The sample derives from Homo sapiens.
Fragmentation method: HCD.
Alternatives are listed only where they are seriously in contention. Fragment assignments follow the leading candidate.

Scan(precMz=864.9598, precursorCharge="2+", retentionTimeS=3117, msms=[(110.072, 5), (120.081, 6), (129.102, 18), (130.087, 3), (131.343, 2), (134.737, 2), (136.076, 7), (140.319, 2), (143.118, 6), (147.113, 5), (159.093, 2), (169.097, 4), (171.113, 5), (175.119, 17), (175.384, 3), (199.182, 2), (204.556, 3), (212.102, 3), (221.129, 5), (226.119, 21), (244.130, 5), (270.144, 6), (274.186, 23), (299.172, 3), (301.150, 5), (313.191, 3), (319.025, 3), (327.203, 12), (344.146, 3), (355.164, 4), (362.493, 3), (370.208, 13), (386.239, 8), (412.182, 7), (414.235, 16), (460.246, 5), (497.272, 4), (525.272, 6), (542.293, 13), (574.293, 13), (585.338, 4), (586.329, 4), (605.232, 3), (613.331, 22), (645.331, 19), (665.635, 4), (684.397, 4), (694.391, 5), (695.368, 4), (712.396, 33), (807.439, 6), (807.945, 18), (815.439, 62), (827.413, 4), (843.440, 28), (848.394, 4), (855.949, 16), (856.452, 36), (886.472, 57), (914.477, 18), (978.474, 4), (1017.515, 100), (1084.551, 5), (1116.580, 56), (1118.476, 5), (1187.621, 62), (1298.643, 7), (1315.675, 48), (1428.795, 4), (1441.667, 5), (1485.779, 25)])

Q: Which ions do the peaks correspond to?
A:
- 143.118: internal GL-CO
- 171.113: internal GL
- 175.119: y1
- 274.186: y2
- 299.172: internal GLQ
- 370.208: internal GLQA
- 460.246: y4
- 525.272: b5-NH3
- 574.293: y5
- 613.331: b6
- 645.331: y6
- 694.391: b7-H2O
- 712.396: b7
- 815.439: y8
- 843.440: b8
- 855.949: prec-H2O++
- 856.452: prec-NH3++
- 886.472: y9
- 914.477: b9
- 1017.515: y10
- 1116.580: y11
- 1187.621: y12
- 1298.643: y13-NH3
- 1315.675: y13
- 1485.779: y15

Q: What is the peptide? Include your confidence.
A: SRGLQAVMAGLANGEVR, 90%

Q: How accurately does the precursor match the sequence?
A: Computed m/z 864.9623, giving -2.9 ppm error.